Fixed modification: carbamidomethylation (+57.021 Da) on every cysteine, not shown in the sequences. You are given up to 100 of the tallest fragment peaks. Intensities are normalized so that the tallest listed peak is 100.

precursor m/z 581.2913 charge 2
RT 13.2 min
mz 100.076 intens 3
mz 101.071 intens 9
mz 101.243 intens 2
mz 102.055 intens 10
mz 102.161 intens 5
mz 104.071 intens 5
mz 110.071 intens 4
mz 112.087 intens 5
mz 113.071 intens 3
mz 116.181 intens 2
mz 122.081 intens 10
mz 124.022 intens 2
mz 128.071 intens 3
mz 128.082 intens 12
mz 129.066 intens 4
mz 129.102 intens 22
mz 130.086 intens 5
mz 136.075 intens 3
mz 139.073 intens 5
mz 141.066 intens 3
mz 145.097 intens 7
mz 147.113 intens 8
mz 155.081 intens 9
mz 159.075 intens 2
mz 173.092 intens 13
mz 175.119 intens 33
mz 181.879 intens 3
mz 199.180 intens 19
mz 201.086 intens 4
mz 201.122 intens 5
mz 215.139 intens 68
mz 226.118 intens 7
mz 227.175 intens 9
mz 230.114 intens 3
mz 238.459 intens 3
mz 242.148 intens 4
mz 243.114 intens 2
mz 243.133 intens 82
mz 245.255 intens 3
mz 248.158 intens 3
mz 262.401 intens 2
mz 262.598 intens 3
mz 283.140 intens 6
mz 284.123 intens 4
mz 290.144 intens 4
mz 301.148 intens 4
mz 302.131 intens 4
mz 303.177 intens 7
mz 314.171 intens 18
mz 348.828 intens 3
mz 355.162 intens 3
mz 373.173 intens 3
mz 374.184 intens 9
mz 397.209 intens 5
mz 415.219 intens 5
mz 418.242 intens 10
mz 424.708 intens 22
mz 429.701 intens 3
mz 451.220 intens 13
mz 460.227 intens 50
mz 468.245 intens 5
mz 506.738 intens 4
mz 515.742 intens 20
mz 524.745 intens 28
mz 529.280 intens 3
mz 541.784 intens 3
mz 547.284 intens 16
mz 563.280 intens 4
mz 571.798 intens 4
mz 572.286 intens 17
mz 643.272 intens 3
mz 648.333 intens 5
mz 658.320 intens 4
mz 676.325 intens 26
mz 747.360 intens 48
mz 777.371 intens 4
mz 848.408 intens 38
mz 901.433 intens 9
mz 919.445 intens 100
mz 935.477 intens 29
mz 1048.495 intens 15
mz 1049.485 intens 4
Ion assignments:
mz,ion
175.119,y1 +R
290.144,y2 +D
418.242,y3 +K
547.284,y4 +E
676.325,y5 +E
747.360,y6 +A
374.184,y6(2+)
848.408,y7 +T
424.708,y7(2+)
919.445,y8 +A
460.227,y8(2+)
1048.495,y9 +E
524.745,y9(2+)
243.133,b2 +LE
314.171,b3 +A
415.219,b4 +T
658.320,y5-H2O
901.433,y8-H2O
451.220,y8-H2O(2+)
515.742,y9-H2O(2+)
397.209,b4-H2O
468.245,b5-H2O
215.139,a2
572.286,precursor-H2O(2+)
145.097,internal-AT-CO
155.081,internal-AT-H2O
173.092,internal-AT
201.086,internal-EA
355.162,internal-EKD-H2O
373.173,internal-EKD
102.055,imm. E
112.087,imm. R-NH3
Peptide candidates: {"LEATAEEKDR": "99%"}
Modified residues: none
Theoretical neutral mass: 1160.5673 Da
Share of listed intensity explained: 72%
Bonds covered: 9 of 9
Order not fixed by the main ion series: none

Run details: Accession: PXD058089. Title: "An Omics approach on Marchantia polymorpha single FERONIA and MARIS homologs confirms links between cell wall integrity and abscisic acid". Species: Marchantia polymorpha. Sample conditions: run type: fraction series; material: thallus with rhizoids; pooled conditions: Tak-1, Tak-2, Mpfer-1, Mpmri-1; extract: strong cation exchange fractionation; fraction: SCX fraction 6. Proteolytic enzyme: trypsin. MS2 spectra: HCD, acquired on Q Exactive Plus.